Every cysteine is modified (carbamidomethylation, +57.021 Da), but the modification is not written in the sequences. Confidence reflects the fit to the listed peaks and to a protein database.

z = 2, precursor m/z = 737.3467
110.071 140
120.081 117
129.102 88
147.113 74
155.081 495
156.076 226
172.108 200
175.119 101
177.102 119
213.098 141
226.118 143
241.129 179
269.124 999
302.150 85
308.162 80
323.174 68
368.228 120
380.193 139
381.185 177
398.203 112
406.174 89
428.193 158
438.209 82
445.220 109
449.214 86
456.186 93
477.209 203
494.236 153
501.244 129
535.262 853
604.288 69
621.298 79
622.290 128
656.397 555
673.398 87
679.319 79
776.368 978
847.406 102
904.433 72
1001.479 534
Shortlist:
1. GFPGNPGAPGSPGPAGH 99%
Mods: none
Elemental formula: C65H92N20O20
Calculated mass: 1472.6797 Da
Cleavages seen: 12 of 16
Protein: Collagen type III alpha 1 chain (COL3A1, A0A8C0MYN9)
Location: 1110-1126
Taxon: Canis lupus
Peptide ends: one end was not made by the enzyme
Labelled peaks: {"156.076": "y1", "213.098": "y2", "381.185": "y4", "438.209": "y5", "535.262": "y6", "622.290": "y7", "679.319": "y8", "776.368": "y9", "847.406": "y10", "904.433": "y11", "1001.479": "y12", "501.244": "y12 2+", "302.150": "b3", "604.288": "y7-H2O", "456.186": "b5-NH3", "177.102": "a2", "155.081": "int PG", "226.118": "int PGA", "269.124": "int PGN", "323.174": "int PGAP", "380.193": "int PGAPG", "494.236": "int PGNPGA", "110.071": "imm H", "120.081": "imm F"}

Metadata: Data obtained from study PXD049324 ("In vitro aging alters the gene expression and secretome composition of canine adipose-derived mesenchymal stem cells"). Sample source (organism): Canis lupus familiaris. Sample conditions: strain: adipose-derived mesenchymal stem cells; material: secretome (conditioned culture medium); health: healthy donor; medium: serum-free DMEM low glucose, 48 h; extract: TCA/deoxycholate protein precipitation, trypsin digest. Digestion enzyme: trypsin. Mass spectrometer: Q Exactive Plus.